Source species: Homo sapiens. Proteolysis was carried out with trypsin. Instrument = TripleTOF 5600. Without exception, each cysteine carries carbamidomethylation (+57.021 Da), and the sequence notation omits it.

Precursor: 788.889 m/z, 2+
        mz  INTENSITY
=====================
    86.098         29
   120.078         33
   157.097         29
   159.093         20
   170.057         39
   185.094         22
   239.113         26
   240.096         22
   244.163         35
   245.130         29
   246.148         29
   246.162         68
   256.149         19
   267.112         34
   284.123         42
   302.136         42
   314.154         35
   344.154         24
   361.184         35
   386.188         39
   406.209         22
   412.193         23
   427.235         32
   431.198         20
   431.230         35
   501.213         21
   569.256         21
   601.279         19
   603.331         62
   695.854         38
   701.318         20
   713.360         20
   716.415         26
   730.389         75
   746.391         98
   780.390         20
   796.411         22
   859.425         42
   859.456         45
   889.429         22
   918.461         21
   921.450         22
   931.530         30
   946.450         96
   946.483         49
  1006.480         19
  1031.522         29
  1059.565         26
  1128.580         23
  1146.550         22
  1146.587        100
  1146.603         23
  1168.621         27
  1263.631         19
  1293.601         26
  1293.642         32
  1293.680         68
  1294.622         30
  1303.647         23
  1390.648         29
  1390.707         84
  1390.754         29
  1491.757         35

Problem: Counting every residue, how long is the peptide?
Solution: The peptide has 13 residues.

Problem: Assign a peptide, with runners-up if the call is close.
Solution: {"WPFSLSEQQLDAR": "near certain"}

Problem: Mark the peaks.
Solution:
361.184 → y3
730.389 → y6
859.425 → y7
946.450 → y8
1146.587 → y10
1293.642 → y11
1390.707 → y12
695.854 → y12(2+)
344.154 → y3-NH3
713.360 → y6-NH3
1128.580 → y10-H2O
256.149 → a2
780.390 → prec-NH3(2+)
86.098 → immonium L/I
120.078 → immonium F
159.093 → immonium W

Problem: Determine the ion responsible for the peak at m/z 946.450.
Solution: The peak at m/z 946.450 belongs to y8, i.e. the last 8 residues (SEQQLDAR), charge 1+.

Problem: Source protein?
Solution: Sorting nexin-27 (SNX27, Q96L92), residues 223 to 235.